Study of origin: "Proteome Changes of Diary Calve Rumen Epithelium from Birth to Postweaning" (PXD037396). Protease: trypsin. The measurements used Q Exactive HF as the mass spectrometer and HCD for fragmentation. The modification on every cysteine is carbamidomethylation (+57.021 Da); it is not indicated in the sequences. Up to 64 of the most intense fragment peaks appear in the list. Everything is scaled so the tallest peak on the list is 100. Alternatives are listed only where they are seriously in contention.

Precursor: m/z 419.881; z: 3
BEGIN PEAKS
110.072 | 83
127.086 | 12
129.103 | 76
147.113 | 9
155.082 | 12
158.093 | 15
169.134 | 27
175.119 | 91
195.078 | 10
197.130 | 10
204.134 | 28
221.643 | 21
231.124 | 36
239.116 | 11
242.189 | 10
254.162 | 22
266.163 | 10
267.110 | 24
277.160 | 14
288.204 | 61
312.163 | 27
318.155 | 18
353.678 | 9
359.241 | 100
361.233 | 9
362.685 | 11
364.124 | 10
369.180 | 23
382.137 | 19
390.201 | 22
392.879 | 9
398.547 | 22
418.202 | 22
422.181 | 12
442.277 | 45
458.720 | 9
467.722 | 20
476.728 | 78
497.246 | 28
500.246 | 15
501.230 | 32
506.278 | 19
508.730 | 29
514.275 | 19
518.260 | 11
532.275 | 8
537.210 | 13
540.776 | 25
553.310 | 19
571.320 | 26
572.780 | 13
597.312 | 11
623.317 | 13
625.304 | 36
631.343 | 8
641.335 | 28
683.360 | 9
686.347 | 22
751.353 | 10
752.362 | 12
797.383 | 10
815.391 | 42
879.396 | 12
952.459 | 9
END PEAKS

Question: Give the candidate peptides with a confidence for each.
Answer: LKHEN[+0.9840]EM[+15.9949]ALR, 0.98

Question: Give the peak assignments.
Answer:
359.241 y3+
175.119 y1+
110.072 imm(H)
476.728 y8-CH4SO++
288.204 y2+
442.277 y4-CH4SO+
815.391 y7-CH4SO+
508.730 y8++
312.163 b5++
571.320 y5-CH4SO+
540.776 y9-CH4SO++
686.347 y6-CH4SO+
398.547 precursor-CH4SO+++
506.278 y4+
382.137 internal HEN[+0.9840]
158.093 y1-NH3+
572.780 y9++
623.317 b5+
752.362 b6+
879.396 y7+
364.124 internal HEN[+0.9840]-H2O
242.189 b2+
952.459 y8-CH4SO+
361.233 b3-H2O+